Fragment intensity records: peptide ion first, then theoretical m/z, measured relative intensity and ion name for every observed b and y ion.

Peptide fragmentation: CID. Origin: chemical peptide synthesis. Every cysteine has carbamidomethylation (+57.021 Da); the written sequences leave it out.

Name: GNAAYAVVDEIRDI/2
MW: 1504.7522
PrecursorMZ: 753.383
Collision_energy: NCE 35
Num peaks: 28
243.109 3 b3+
247.129 5 y2+
314.146 5 b4+
403.230 42 y3+
477.209 10 b5+
515.282 1 y9++
516.314 22 y4+
548.246 13 b6+
596.814 2 y10++
630.323 100 b12++
632.333 9 y11++
645.357 20 y5+
647.315 16 b7+
667.851 4 y12++
687.836 66 b13++
724.873 7 y13++
746.383 3 b8+
760.384 26 y6+
859.452 62 y7+
861.410 10 b9+
958.520 31 y8+
990.453 14 b10+
1029.557 28 y9+
1103.537 35 b11+
1192.621 17 y10+
1259.638 20 b12+
1263.658 4 y11+
1374.665 5 b13+

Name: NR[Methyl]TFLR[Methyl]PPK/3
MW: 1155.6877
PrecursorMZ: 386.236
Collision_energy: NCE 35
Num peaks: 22
143.087 6 b2++
147.113 3 y1+
171.113 4 y3++
193.611 2 b3++
244.166 8 y2+
256.171 1 y4++
267.145 9 b4++
285.167 8 b2+
312.713 6 y5++
323.687 15 b5++
341.218 21 y3+
386.215 1 b3+
408.746 100 b6++
436.771 4 y7++
457.272 73 b7++
505.798 18 b8++
511.335 17 y4+
521.830 3 y8++
533.283 20 b4+
624.419 9 y5+
646.367 7 b5+
771.488 1 y6+

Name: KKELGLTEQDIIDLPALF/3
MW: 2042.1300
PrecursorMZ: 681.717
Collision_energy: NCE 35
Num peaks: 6
279.170 3 y2+
447.260 3 y4+
742.404 2 b13++
798.946 16 b14++
882.991 100 b16++
939.533 93 b17++

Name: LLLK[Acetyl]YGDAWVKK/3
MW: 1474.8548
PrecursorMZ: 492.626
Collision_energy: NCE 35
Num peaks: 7
227.175 8 b2+
316.200 2 y5++
483.756 4 y8++
510.365 1 b4+
568.809 9 y9++
625.351 100 y10++
681.893 14 y11++

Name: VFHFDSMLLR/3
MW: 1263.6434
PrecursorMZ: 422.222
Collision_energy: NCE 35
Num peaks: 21
175.119 3 y1+
201.147 11 y3++
266.667 7 y4++
288.203 49 y2+
310.183 4 y5++
323.653 10 b5++
367.169 9 b6++
384.203 2 b3+
401.287 100 y3+
432.689 7 b7++
441.231 2 y7++
489.231 10 b8++
509.761 7 y8++
532.328 12 y4+
583.295 26 y9++
619.360 7 y5+
646.298 7 b5+
733.330 14 b6+
734.387 8 y6+
864.371 10 b7+
977.455 1 b8+

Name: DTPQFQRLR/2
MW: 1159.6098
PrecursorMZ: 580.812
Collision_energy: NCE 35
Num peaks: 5
175.119 1 y1+
472.775 10 y7++
523.299 100 y8++
572.363 17 y4+
986.505 2 b8+

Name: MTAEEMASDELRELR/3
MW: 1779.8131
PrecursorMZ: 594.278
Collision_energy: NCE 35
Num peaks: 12
233.095 5 b2+
288.203 3 y2+
433.175 2 b4+
509.270 4 y8++
544.788 8 y9++
562.218 2 b5+
610.309 13 y10++
674.830 20 y11++
739.351 23 y12++
747.316 2 b13++
774.870 100 y13++
825.394 44 y14++

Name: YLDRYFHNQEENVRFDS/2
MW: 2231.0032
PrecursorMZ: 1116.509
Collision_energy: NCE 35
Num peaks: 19
548.283 1 b4+
737.358 4 y6+
761.339 2 y12++
805.355 2 b12++
854.889 2 b13++
858.414 2 b6+
866.400 4 y7+
920.922 24 y14++
932.940 6 b14++
978.435 2 y15++
995.473 4 b7+
1006.474 3 b15++
1063.988 100 b16++
1237.575 3 b9+
1366.617 4 b10+
1374.603 2 y11+
1495.660 4 b11+
1521.672 2 y12+
1684.735 2 y13+

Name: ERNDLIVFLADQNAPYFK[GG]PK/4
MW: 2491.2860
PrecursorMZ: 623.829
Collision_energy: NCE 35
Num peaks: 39
244.166 4 y2+
314.656 2 b5++
360.194 1 y8+++
371.198 12 b6++
420.732 23 b7++
447.248 21 y6++
482.766 4 y7++
486.303 7 y3+
494.267 40 b8++
502.596 9 y12+++
515.221 11 b4+
539.788 2 y8++
550.809 31 b9++
551.619 89 y13+++
584.642 90 y14+++
586.327 15 b10++
603.817 11 y9++
628.305 12 b5+
633.372 4 y4+
643.841 3 b11++
661.330 60 y10++
696.849 100 y11++
707.870 2 b12++
736.388 1 y18+++
741.389 53 b6+
750.383 2 b18+++
753.391 51 y12++
764.891 6 b13++
788.422 2 y19+++
796.435 3 y5+
800.410 9 b14++
826.925 63 y13++
840.457 25 b7+
876.459 26 y14++
893.488 18 y6+
933.001 3 y15++
964.525 1 y7+
987.526 12 b8+
989.543 2 y16++